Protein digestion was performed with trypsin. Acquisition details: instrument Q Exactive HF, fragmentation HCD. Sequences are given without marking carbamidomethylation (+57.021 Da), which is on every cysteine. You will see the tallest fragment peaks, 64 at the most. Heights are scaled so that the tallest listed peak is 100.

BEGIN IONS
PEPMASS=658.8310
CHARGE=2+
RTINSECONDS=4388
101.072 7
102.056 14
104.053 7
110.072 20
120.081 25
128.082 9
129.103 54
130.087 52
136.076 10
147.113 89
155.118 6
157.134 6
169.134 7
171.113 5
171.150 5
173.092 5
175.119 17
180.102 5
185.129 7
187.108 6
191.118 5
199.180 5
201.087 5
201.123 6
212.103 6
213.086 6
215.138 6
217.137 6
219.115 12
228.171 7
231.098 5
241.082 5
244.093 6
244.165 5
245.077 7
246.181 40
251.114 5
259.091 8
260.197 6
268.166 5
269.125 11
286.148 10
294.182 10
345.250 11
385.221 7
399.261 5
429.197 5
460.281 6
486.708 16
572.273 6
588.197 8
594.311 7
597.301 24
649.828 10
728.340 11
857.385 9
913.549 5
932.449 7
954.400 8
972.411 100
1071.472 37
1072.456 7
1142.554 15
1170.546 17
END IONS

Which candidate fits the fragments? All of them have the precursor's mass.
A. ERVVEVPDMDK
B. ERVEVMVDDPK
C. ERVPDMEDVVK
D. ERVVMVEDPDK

Answer: C
b and y ion matches: 6 for A, 7 for B, 16 for C and 6 for D.

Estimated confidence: 99%
Peak annotations: 102.056 is a(1) | 104.053 is imm. M | 129.103 is y(1)-18 | 130.087 is y(1)-17 | 147.113 is y(1) | 213.086 is PD internal | 228.171 is y(2)-18 | 245.077 is ED internal | 246.181 is y(2) | 269.125 is b(2)-17 | 286.148 is b(2) | 345.250 is y(3) | 385.221 is b(3) | 429.197 is b(7)^2+ | 460.281 is y(4) | 486.708 is b(8)^2+ | 588.197 is PDMED internal | 594.311 is y(10)^2+ | 597.301 is b(5) | 649.828 is prec-18^2+ | 728.340 is b(6) | 857.385 is b(7) | 932.449 is y(8) | 954.400 is b(8)-18 | 972.411 is b(8) | 1071.472 is b(9) | 1142.554 is a(10) | 1170.546 is b(10)